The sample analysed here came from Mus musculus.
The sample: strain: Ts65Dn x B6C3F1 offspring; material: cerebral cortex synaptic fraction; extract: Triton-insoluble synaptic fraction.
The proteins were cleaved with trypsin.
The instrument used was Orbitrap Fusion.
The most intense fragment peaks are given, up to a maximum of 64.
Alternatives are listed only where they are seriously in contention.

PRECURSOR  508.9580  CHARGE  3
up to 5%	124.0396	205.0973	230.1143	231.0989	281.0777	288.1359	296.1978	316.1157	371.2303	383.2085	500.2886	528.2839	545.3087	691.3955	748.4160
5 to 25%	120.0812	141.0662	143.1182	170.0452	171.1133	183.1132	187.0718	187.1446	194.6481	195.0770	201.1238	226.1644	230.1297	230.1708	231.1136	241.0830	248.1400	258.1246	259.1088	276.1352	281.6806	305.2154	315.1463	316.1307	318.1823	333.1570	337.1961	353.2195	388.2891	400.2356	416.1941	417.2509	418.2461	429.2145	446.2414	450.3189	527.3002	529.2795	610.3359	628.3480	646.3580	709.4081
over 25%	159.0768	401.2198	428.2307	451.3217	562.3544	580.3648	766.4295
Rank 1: QFGIVTIGEEK[TMTpro] (99%)
Calculated mass: 1523.8520 Da | Mass error: +0.1 ppm | Matched intensity: 71% | Bonds covered: 9 of 10 | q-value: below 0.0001 | Species: Mus musculus | Observed mass: 1523.852 Da | Residues whose order the peaks leave open: Q1-F2
Peak annotations: 451.3217 is y1; 226.1644 is y1^2; 580.3648 is y2; 709.4081 is y3; 766.4295 is y4; 417.2509 is y9^3; 276.1352 is b2; 333.1570 is b3; 446.2414 is b4; 545.3087 is b5; 646.3580 is b6; 562.3544 is y2-H2O; 281.6806 is y2-H2O^2; 691.3955 is y3-H2O; 748.4160 is y4-H2O; 258.1246 is b2-H2O; 259.1088 is b2-NH3; 315.1463 is b3-H2O; 316.1307 is b3-NH3; 428.2307 is b4-H2O; 429.2145 is b4-NH3; 527.3002 is b5-H2O; 528.2839 is b5-NH3; 628.3480 is b6-H2O; 248.1400 is a2; 418.2461 is a4; 143.1182 is int GI-CO; 159.0768 is int GE-CO; 171.1133 is int GI; 183.1132 is int VT-H2O; 187.0718 is int GE; 201.1238 is int VT; 205.0973 is int FG; 316.1157 is int GEE; 318.1823 is int FGI; 371.2303 is int GIVT; 120.0812 is immonium F; 305.2154 is tag ion